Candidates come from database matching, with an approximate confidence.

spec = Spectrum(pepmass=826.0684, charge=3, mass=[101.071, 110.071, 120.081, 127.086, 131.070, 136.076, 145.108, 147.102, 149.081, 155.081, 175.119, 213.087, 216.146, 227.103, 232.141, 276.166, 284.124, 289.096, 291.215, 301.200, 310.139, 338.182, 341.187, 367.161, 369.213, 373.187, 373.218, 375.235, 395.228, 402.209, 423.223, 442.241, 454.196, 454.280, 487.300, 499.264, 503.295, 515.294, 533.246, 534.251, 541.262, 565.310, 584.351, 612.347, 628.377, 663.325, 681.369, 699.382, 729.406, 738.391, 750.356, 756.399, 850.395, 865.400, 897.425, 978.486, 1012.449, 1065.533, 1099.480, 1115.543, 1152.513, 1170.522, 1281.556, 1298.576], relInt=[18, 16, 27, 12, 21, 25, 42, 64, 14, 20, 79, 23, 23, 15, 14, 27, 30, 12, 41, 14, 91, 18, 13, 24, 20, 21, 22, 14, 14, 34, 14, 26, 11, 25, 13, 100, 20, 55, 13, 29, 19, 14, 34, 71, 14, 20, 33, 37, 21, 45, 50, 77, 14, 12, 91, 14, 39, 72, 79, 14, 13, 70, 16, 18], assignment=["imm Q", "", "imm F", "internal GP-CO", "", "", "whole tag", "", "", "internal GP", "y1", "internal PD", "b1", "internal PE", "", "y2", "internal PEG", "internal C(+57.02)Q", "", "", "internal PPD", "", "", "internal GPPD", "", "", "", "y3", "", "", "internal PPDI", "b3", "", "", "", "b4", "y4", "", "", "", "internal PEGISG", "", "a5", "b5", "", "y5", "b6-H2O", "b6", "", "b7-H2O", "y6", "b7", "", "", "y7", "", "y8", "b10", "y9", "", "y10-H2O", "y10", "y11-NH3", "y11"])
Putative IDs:
#1 (+144.10)-APEGISGPPDIQASDFSC(+57.02)QVTR (99%)
Modifications: an iTRAQ 4-plex tag on the N-terminus and carbamidomethylation on C18; Cleavages seen: 18 of 21; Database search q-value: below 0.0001; Species: Mus musculus

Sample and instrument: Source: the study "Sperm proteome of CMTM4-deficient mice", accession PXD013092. The sample material stems from Mus musculus. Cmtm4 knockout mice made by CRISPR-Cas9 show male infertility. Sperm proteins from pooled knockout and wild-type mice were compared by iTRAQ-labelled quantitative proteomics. Recorded for this sample: material: sperm; itraq mix: Cmtm4 knockout and wild type. Peptides were generated by digestion with trypsin. Mass spectrometer: Q Exactive.